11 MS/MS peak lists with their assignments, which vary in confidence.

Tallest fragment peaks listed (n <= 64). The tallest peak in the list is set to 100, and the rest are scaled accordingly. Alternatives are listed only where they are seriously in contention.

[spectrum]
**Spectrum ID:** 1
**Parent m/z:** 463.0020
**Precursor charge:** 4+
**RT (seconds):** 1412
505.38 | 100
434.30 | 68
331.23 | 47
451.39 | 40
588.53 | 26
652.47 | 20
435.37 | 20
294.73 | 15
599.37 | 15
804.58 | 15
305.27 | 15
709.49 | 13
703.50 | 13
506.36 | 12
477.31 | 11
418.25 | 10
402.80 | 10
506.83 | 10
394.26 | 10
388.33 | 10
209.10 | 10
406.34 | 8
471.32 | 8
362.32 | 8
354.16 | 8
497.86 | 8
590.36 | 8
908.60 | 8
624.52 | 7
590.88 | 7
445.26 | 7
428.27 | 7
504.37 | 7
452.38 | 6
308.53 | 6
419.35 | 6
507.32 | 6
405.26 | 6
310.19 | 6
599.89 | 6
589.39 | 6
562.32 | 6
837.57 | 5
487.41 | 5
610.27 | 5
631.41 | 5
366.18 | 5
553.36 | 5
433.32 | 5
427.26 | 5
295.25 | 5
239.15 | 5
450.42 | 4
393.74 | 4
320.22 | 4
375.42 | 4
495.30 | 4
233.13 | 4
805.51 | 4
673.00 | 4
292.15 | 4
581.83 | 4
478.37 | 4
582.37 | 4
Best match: (+304.21)-EAFGQAHTN(+0.98)HK(+304.21)
Est. probability: 99%
Precursor mass error: +0.7 ppm
Intensity explained: 62%
Fragment annotation:
ion	m/z
y2++	294.73
y4++	402.80
a1	406.34
b1	434.30
b1 iso1	435.37
y1	451.39
y1 iso1	452.38
y5++	471.32
a2	477.31
b2-H2O	487.41
b2	505.38
b2 iso1	506.36
y6++	506.83
y2	588.53
y2 iso1	589.39
y8++	599.37
a3	624.52
b9++	631.41
b3	652.47
y9++	673.00
y3	703.50
b4	709.49
y4	804.58
y4 iso1	805.51
b5	837.57
b6	908.60

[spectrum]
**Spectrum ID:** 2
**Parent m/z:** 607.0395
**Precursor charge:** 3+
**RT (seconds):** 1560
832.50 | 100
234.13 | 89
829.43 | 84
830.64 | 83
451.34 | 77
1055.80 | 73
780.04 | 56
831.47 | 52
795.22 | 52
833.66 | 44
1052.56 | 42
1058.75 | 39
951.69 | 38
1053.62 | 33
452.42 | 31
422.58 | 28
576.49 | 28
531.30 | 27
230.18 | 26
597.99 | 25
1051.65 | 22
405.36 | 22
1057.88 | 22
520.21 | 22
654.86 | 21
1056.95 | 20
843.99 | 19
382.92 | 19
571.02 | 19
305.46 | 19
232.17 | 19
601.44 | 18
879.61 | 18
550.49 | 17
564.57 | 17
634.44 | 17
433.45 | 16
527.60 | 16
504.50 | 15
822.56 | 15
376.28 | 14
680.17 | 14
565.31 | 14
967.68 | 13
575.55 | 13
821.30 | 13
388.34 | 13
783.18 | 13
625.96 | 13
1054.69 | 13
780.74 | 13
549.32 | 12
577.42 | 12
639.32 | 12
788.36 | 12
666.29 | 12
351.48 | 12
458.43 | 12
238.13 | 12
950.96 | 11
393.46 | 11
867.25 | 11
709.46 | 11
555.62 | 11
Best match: (+304.21)-AQNGFNK(+304.21)K(+304.21)
Est. probability: 25%
Alternatives: (+304.21)-FDVRWIFVK(+304.21) picked at isotope +1, probability 15%; none of these, probability 60%
Another sequence also explains some of the peaks.
Fragment annotation (best match):
ion	m/z
b1	376.28
y1	451.34
y1 iso1	452.42
b2	504.50
b5	822.56

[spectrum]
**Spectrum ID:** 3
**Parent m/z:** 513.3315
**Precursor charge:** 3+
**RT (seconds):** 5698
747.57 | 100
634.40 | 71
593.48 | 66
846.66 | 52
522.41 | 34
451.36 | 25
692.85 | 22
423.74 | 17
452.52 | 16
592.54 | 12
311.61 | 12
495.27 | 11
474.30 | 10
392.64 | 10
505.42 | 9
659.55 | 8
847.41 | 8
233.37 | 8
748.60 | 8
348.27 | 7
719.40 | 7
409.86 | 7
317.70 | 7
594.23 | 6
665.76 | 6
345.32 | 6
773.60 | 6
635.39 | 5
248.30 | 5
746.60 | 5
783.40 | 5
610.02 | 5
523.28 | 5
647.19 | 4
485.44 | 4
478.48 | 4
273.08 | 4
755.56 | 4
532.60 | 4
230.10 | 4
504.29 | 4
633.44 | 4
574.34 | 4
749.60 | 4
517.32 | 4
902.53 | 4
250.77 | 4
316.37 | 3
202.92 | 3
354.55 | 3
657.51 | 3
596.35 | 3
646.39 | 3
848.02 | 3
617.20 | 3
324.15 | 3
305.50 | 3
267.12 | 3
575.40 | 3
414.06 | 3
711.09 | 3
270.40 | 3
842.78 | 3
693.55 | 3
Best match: (+304.21)-SLELVVAAK(+304.21)
Est. probability: 99%
Precursor mass error: -0.6 ppm
Intensity explained: 57%
Fragment annotation:
ion	m/z
b5++	423.74
y1	451.36
b2	505.42
y2	522.41
y2 iso1	523.28
y3	593.48
b3	634.40
b3 iso1	635.39
b4	747.57
b4 iso1	748.60
b5	846.66

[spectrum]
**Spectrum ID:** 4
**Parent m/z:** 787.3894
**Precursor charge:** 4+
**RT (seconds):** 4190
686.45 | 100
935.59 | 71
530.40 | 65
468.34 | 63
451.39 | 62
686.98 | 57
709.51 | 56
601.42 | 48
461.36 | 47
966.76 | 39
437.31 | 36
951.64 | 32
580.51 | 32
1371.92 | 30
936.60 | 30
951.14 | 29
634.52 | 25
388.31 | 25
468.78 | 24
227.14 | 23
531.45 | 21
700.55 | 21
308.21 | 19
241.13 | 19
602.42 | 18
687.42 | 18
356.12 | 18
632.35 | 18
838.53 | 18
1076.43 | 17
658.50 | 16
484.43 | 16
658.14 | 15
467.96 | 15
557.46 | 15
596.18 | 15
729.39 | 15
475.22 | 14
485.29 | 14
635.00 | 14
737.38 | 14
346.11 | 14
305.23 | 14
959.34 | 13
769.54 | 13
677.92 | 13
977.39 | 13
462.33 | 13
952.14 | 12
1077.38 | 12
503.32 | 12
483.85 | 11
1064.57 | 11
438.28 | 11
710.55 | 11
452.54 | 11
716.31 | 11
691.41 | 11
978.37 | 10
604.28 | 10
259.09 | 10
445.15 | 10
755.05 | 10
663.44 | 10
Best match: EDEEEDDDVVAPK(+304.21)PPIEPEEEK(+304.21)
Est. probability: 99%
Precursor mass error: -1.2 ppm
Intensity explained: 51%
Fragment annotation:
ion	m/z
b2-H2O	227.14
a3	346.11
b3-H2O	356.12
y1	451.39
y1 iso1	452.54
y5++	468.34
a4	475.22
b4	503.32
y2	580.51
a5	604.28
b5	632.35
y11+++	634.52
y12+++	658.14
b12-H2O++	663.44
y9++	686.45
y13+++ or y3-H2O	691.41
y3	709.51
y3 iso1	710.55
b6-H2O	729.39
y4	838.53
y5	935.59
y5 iso1	936.60
y11++	951.14
b8-H2O	959.34
b8	977.39
y6	1064.57
b9	1076.43
b9 iso1	1077.38
y9	1371.92

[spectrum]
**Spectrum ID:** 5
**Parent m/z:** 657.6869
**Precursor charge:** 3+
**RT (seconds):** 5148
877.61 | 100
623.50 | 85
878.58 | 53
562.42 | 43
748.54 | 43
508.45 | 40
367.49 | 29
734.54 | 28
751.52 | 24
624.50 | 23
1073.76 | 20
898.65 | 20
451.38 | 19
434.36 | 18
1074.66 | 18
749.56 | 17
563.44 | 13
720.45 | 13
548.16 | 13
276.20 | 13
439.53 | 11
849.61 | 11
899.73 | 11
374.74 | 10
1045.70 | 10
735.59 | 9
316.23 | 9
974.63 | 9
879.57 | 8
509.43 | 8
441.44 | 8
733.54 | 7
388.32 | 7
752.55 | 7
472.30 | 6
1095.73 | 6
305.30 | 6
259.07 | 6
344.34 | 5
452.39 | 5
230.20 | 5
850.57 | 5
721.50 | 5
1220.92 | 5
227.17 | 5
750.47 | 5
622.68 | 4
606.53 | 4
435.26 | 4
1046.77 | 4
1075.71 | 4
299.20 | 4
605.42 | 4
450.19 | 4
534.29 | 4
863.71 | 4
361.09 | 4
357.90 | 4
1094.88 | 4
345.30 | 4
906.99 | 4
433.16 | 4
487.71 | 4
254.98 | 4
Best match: (+304.21)-EQWEPVFQN(+0.98)GK(+304.21)
Est. probability: 99%
Precursor mass error: -0.3 ppm
Intensity explained: 75%
Fragment annotation:
ion	m/z
y2++	254.98
b1	434.36
b1 iso1	435.26
b4++	439.53
y1	451.38
y1 iso1	452.39
y2	508.45
y2 iso1	509.43
y7++	548.16
b2	562.42
b2 iso1	563.44
y3-H2O	605.42
y3-NH3	606.53
y3	623.50
y3 iso1	624.50
a3	720.45
y4-H2O	733.54
y4-NH3	734.54
y4-NH3 iso1	735.59
b3	748.54
b3 iso1	749.56
y4	751.52
y4 iso1	752.55
a4	849.61
b4	877.61
b4 iso1	878.58
y5	898.65
y5 iso1	899.73
b5	974.63
b6	1073.76

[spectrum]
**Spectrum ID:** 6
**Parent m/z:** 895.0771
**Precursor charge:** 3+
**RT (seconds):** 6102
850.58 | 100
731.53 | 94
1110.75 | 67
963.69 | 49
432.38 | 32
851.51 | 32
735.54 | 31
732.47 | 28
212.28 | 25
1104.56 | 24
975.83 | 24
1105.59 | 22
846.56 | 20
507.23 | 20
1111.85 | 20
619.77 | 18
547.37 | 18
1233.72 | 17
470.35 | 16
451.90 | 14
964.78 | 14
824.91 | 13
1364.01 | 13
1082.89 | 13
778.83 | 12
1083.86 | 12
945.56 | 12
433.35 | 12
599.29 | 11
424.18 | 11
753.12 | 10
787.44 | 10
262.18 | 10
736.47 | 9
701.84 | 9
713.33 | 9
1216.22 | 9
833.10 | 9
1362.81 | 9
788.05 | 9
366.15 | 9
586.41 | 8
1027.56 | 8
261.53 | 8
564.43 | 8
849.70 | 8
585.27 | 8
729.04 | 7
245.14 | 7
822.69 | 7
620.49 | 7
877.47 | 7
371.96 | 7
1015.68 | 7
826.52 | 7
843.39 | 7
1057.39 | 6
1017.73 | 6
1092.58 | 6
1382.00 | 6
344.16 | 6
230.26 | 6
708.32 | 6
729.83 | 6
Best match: (+304.21)-DSLDDLFPNEEEEDPSN(+0.98)GLSR
Est. probability: 95%
Precursor mass error: -0.4 ppm
Intensity explained: 58%
Fragment annotation:
ion	m/z
y2	262.18
y4	432.38
y4 iso1	433.35
y5	547.37
b3	620.49
y7	731.53
y7 iso1	732.47
b4	735.54
b4 iso1	736.47
y14++	787.44
y8	846.56
b5	850.58
b5 iso1	851.51
b6-H2O	945.56
b6	963.69
b6 iso1	964.78
y10	1104.56
b7	1110.75
b7 iso1	1111.85
y11	1233.72
y12	1362.81

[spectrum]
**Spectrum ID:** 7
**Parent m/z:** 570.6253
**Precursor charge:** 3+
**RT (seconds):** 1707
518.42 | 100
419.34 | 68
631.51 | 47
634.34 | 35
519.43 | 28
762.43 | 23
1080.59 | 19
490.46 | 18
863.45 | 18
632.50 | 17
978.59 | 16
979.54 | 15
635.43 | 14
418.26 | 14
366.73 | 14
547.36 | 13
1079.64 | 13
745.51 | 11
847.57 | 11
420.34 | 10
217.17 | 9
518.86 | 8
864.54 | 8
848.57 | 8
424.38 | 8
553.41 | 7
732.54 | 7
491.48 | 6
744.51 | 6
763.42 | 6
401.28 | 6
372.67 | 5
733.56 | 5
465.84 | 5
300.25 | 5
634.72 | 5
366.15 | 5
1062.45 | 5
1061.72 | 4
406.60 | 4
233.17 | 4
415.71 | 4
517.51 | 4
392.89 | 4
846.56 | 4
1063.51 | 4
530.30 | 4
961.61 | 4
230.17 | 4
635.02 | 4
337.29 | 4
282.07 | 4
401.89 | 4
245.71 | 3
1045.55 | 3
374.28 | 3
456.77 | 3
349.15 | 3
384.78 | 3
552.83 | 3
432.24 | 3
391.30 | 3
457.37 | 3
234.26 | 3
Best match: (+304.21)-NVLTN(+0.98)TQSENER
Est. probability: 95%
Alternatives: (+304.21)-N(+0.98)VLTNTQSENER, probability 5%
The site of the modification is ambiguous.
Precursor mass error: -0.7 ppm
Intensity explained: 62%
Fragment annotation (best match):
ion	m/z
a1	391.30
y3-NH3	401.28
y3	418.26
b1	419.34
b1 iso1	420.34
y7++	432.24
a2	490.46
b2	518.42
y4	547.36
b3	631.51
b3 iso1	632.50
y5	634.34
b4	732.54
y6	762.43
y6 iso1	763.42
b5	847.57
b5 iso1	848.57
y7	863.45
y7 iso1	864.54
y8	978.59
y9	1079.64

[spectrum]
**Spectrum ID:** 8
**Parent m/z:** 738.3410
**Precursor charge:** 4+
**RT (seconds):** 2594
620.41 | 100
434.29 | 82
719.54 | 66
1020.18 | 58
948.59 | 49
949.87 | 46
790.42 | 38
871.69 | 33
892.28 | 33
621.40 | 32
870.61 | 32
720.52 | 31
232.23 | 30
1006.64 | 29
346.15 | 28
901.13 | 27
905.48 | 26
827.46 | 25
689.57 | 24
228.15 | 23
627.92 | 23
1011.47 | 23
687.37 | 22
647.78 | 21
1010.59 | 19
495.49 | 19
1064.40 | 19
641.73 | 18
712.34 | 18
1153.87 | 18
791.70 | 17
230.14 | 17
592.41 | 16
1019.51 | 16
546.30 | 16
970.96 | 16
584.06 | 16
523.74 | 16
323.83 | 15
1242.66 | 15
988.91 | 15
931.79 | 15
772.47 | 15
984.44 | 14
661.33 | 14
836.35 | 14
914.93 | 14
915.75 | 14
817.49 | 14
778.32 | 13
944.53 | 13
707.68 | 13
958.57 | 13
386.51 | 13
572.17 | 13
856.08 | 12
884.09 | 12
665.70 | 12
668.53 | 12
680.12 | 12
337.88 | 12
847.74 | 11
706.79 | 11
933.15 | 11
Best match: (+304.21)-C(+57.02)SSSSGGGSSGDEDGLELDGAPGGGK(+304.21) picked at isotope +2
Est. probability: 40%
Alternatives: none of these, probability 60%
Fragment annotation:
ion	m/z
y5	719.54
y5 iso1	720.52
y6-H2O	772.47
y6	790.42
y7	847.74
b6	870.61
y8-H2O	944.53
b8	984.44
y19++	1011.47
y25++	1242.66

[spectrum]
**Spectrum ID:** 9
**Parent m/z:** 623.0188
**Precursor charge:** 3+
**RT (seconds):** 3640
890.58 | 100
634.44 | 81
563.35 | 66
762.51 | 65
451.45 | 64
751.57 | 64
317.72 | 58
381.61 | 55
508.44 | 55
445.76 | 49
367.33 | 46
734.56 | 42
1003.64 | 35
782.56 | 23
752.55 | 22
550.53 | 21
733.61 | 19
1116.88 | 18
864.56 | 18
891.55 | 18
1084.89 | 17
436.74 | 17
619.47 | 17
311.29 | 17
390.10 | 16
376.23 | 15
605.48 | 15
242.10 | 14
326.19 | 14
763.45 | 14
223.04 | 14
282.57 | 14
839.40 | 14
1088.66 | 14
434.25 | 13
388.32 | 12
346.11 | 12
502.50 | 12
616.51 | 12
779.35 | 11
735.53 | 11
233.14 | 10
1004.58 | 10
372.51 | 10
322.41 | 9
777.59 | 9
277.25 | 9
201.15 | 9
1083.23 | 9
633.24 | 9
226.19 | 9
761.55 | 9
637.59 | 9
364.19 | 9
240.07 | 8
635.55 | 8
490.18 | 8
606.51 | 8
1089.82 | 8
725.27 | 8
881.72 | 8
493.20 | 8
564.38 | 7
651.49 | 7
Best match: (+304.21)-EEAQQLLQN(+0.98)GK(+304.21)
Est. probability: 90%
Precursor mass error: +0.1 ppm
Intensity explained: 54%
Fragment annotation:
ion	m/z
b3++	317.72
b5++	445.76
y1	451.45
b6-H2O++	493.20
b6++	502.50
y2	508.44
b2	563.35
b2 iso1	564.38
y3-H2O	605.48
b3	634.44
b3 iso1	635.55
y4	751.57
y4 iso1	752.55
b4	762.51
b4 iso1	763.45
y5	864.56
b5	890.58
b5 iso1	891.55
b6	1003.64
b6 iso1	1004.58

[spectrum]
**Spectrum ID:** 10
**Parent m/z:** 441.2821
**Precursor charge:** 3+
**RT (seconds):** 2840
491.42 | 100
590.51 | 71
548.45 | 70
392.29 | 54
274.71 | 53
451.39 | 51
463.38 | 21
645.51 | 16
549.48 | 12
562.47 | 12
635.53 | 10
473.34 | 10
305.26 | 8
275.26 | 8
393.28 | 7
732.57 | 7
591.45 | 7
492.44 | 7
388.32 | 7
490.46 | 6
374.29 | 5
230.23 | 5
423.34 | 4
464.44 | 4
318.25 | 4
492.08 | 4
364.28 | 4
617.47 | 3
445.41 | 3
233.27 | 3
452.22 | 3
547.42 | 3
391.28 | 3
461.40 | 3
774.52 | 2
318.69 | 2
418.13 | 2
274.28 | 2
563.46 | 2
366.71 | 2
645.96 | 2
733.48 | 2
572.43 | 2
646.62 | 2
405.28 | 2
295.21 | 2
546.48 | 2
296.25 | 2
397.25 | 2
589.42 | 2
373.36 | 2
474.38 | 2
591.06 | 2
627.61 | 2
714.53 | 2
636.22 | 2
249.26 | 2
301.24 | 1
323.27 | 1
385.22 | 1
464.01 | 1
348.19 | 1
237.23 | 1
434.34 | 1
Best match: (+304.21)-SVVPSPK(+304.21)
Est. probability: 99%
Precursor mass error: -1.3 ppm
Intensity explained: 77%
Fragment annotation:
ion	m/z
y2++	274.71
b1	392.29
b1 iso1	393.28
y1	451.39
y1 iso1	452.22
a2	463.38
b2-H2O	473.34
b2-H2O iso1	474.38
b2	491.42
y2	548.45
y2 iso1	549.48
a3	562.47
b3-H2O	572.43
b3	590.51
y3-H2O	617.47
y3	635.53
y4	732.57
y4 iso1	733.48
b5	774.52

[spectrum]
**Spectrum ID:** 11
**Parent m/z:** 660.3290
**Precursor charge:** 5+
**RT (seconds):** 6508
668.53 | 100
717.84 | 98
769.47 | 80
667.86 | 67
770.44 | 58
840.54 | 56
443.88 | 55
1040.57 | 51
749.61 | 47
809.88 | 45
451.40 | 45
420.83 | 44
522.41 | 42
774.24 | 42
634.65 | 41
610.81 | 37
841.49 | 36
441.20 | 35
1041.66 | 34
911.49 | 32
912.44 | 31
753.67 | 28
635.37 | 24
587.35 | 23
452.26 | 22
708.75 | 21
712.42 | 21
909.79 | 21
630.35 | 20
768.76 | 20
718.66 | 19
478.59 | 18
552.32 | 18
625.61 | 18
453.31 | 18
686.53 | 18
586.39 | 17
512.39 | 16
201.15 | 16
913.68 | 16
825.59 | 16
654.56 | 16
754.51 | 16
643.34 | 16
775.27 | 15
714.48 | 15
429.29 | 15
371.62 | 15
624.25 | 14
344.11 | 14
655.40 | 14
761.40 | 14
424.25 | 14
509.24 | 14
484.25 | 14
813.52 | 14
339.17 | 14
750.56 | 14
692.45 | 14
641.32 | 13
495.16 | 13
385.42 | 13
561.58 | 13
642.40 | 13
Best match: (+304.21)-FSDDAAEPNNDAEALVN(+0.98)GFEHGGLAK(+304.21)
Est. probability: 80%
Alternatives: none of these, probability 20%
Fragment annotation:
ion	m/z
y6++	443.88
y1	451.40
y2	522.41
y3	635.37
y4	692.45
y5	749.61
y5 iso1	750.56
b4	769.47
y12++	774.24
y13++	809.88
b5	840.54
b5 iso1	841.49
y15++	909.79
b6	911.49
b7	1040.57
b7 iso1	1041.66

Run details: In terms of species, the sample is from Homo sapiens. Dynein immunoprecipitation; on-bead reduction, alkylation, trypsin digestion; TMTpro 18plex labelling, pooled, high-pH reverse-phase fractionation; nanoLC C18 on Orbitrap Eclipse with FAIMS (three compensation voltages), real-time search SPS-MS3 reporter quantification. The digest was prepared with trypsin. The instrument in this experiment was Orbitrap Eclipse; ions were fragmented by HCD. Low-resolution MS/MS; allow 0.5 m/z on fragment masses.